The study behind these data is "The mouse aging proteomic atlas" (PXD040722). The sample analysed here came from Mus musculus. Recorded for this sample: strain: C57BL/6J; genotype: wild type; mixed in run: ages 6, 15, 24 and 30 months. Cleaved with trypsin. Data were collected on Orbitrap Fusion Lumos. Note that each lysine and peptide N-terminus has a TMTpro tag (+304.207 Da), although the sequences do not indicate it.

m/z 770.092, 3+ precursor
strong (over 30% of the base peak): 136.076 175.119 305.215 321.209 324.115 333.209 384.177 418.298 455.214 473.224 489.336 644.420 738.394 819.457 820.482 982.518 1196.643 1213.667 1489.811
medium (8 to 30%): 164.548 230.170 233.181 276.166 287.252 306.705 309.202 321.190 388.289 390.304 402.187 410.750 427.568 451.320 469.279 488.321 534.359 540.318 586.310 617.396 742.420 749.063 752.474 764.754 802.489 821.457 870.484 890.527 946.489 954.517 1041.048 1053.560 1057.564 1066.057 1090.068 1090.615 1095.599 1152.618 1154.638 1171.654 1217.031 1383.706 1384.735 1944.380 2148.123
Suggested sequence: IAQSDYIPTQQDVLRTR 99%
Modifications: only the fixed ones
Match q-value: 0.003
Precursor neutral mass: 2307.254 Da
Ion assignments:
- b5+, 819.457
- y10+, 1213.667
- b6+, 982.518
- y10-NH3+, 1196.643
- Imm-Y, 136.076
- y5+, 644.420
- b1+, 418.298
- y1+, 175.119
- whole tag, 305.215
- y12+, 1489.811
- b2+, 489.336
- b3+, 617.396
- a6+, 954.517
- prec++, 1154.638
- b7+, 1095.599
- a1+, 390.304
- y2+, 276.166
- y6-NH3+, 742.420
- y7-NH3+, 870.484